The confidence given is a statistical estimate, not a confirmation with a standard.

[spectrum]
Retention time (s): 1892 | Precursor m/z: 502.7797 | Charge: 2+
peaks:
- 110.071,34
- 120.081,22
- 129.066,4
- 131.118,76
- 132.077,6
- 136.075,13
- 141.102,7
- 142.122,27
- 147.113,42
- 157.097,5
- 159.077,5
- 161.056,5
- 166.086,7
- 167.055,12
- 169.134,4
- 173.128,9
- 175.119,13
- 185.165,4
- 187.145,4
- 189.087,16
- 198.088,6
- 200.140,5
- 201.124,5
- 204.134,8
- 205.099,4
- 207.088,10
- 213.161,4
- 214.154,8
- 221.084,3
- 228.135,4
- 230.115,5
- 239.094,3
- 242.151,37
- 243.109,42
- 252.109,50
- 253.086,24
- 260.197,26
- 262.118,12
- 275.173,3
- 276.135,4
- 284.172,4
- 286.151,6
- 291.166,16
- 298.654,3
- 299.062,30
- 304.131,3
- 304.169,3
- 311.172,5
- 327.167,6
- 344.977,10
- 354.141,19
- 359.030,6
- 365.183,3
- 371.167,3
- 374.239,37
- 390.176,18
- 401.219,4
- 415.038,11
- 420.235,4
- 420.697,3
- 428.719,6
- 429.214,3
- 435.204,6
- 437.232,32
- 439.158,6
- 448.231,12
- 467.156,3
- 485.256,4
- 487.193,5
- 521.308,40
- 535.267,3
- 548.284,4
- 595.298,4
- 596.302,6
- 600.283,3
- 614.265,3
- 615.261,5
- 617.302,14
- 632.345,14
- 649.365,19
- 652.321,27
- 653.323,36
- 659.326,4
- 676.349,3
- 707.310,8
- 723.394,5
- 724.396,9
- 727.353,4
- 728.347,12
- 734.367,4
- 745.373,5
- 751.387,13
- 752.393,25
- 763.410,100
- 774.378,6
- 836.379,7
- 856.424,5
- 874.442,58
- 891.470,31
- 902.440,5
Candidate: IQNQFNLK, probability 99%
Modifications: none
Elemental formula: C45H73N13O13
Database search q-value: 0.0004
Species: Homo sapiens
Order not shown by the fragments: none
Explained peaks: 120.081: F immonium, 147.113: y1, 214.154: a2, 242.151: b2, 260.197: y2, 371.167: internal QNQ, 374.239: y3, 390.176: internal NQF, 521.308: y4, 632.345: y5-NH3, 649.365: y5, 727.353: b6-H2O, 763.410: y6, 874.442: y7-NH3, 891.470: y7
Looks chimeric with: HNPVFGVM[Oxidation]S/2 at m/z 502.24, with 252.109: b2, 253.086: y2, 448.231: b4, 595.298: b5, 652.321: b6, 751.387: b7

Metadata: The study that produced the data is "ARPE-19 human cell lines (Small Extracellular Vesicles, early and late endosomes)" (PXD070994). Taxonomy: Homo sapiens. Sample details: strain: ARPE-19; material: small extracellular vesicles. Digestion of the proteins employed trypsin. Recorded on Q Exactive HF.